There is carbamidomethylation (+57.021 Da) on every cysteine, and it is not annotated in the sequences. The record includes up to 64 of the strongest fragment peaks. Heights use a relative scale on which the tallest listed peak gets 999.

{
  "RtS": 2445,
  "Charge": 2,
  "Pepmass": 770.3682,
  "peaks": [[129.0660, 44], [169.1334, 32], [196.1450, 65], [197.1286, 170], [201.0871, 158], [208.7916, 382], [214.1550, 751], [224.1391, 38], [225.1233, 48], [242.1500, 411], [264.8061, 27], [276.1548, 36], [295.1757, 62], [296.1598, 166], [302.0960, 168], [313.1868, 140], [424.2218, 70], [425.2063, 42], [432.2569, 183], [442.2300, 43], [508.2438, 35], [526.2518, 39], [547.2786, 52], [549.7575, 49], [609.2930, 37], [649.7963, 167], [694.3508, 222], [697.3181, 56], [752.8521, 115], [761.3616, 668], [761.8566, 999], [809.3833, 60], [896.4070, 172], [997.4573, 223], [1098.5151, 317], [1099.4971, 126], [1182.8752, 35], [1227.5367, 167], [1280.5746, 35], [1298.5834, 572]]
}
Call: QIAETTSDFDREK
How sure: 99%
Error: +0.4 ppm | Cleavages seen: 11 of 12 | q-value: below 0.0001 | Observed mass: 1538.722 Da
Labelled peaks:
201.0871	int(AE)
214.1550	a2
224.1391	b2-H2O
225.1233	b2-NH3
242.1500	b2
276.1548	y2
295.1757	b3-H2O
296.1598	b3-NH3
313.1868	b3
424.2218	b4-H2O
425.2063	b4-NH3
432.2569	y3
442.2300	b4
526.2518	b5-NH3
547.2786	y4
549.7575	y9 2+
649.7963	y11 2+
694.3508	y5
697.3181	b12 2+
761.3616	parent-H2O 2+
761.8566	parent-NH3 2+
809.3833	y6
896.4070	y7
997.4573	y8
1098.5151	y9
1227.5367	y10
1280.5746	y11-H2O
1298.5834	y11

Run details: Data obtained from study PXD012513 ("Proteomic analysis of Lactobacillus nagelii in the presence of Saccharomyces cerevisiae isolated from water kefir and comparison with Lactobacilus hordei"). Recorded for this sample: organism: Liquorilactobacillus hordei; strain: TMW 1.1822; material: whole culture cells; treatment: none (single culture); time: 10 hour; medium: water kefir medium. Proteins were proteolysed with trypsin. The measurements used Q Exactive HF as the mass spectrometer and HCD for fragmentation.